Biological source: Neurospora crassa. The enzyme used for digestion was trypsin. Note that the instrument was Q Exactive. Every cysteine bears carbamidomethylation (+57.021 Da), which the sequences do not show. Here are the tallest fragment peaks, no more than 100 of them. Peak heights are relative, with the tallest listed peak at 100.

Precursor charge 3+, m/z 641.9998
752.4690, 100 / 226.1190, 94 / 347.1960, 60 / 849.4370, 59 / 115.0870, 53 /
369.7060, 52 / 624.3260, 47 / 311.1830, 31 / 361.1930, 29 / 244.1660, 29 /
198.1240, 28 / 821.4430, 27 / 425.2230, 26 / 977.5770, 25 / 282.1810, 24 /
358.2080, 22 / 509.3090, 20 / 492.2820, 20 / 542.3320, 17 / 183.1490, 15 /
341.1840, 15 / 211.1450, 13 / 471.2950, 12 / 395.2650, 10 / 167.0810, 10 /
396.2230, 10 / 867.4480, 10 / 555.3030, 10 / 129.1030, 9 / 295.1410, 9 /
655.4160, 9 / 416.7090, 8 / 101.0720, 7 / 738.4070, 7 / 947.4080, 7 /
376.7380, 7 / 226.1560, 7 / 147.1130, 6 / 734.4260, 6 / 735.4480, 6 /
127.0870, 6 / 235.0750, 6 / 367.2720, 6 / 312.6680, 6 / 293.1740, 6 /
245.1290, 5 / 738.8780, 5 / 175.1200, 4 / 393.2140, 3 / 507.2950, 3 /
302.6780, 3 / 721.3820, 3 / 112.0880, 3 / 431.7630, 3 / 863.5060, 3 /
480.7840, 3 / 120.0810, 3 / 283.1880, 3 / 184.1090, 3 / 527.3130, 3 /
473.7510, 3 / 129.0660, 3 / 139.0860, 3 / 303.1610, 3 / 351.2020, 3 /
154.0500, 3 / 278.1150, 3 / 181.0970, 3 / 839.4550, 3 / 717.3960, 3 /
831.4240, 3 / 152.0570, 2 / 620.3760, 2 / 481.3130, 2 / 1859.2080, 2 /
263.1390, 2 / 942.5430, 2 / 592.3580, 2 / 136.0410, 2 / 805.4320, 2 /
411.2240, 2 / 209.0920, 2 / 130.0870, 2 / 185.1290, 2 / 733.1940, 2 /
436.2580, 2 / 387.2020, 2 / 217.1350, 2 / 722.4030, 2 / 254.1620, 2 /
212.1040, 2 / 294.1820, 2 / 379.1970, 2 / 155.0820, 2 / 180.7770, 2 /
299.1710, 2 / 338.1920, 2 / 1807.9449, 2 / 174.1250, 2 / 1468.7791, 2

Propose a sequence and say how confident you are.
GPRPFS[Phospho]PQPQPLALNPK
Confidence in the match: almost certain
Could also be: none in contention

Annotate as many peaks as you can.
| m/z | ion |
|---|---|
| 752.4690 | y7 |
| 226.1190 | int(PQ) |
| 849.4370 | b8-H3PO4 |
| 624.3260 | b6-H3PO4 |
| 311.1830 | b3 |
| 361.1930 | b7-H3PO4++ |
| 244.1660 | y2 |
| 198.1240 | int(PQ-CO) |
| 425.2230 | b8-H3PO4++ |
| 977.5770 | y9 |
| 282.1810 | int(PLA) |
| 358.2080 | y3 |
| 509.3090 | int(PLALN) |
| 542.3320 | y5 |
| 183.1490 | int(PL-CO) |
| 341.1840 | y3-NH3 |
| 211.1450 | int(PL) |
| 471.2950 | y4 |
| 395.2650 | int(PLAL) |
| 396.2230 | int(ALNP) |
| 555.3030 | b5 |
| 129.1030 | y1-H2O |
| 655.4160 | y6 |
| 101.0720 | Imm-Q |
| 947.4080 | b8 |
| 376.7380 | y7++ |
| 226.1560 | y2-H2O |
| 147.1130 | y1 |
| 735.4480 | y7-NH3 |
| 127.0870 | a2 |
| 312.6680 | b6-H3PO4++ |
| 293.1740 | b3-H2O |
| 245.1290 | int(PF) |
| 507.2950 | int(PQPLA) |
| 721.3820 | b7-H3PO4 |
| 112.0880 | Imm-R-NH3 |
| 863.5060 | y8-NH3 |
| 480.7840 | y9-NH3++ |
| 120.0810 | Imm-F |
| 283.1880 | a3 |
| 184.1090 | int(NP-CO) |
| 527.3130 | a5 |
| 473.7510 | b9-H3PO4++ |
| 620.3760 | int(PQPLAL) |
| 130.0870 | y1-NH3 |
| 185.1290 | int(LA) |
| 436.2580 | int(PQPL) |
| 217.1350 | int(PF-CO) |
| 254.1620 | int(PR) |
| 212.1040 | int(NP) |
| 155.0820 | b2 |
| 299.1710 | int(ALN) |

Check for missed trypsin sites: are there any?
Missed cleavages: none.

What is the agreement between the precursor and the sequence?
The m/z should be 641.9995 in theory, so the error is +0.4 ppm.

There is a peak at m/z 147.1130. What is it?
m/z 147.1130 is assigned as y1, that is, the last residue (K), charge 1+.

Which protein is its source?
Phospholipid-binding protein (NCU02026, Q1K923), residues 420 to 436.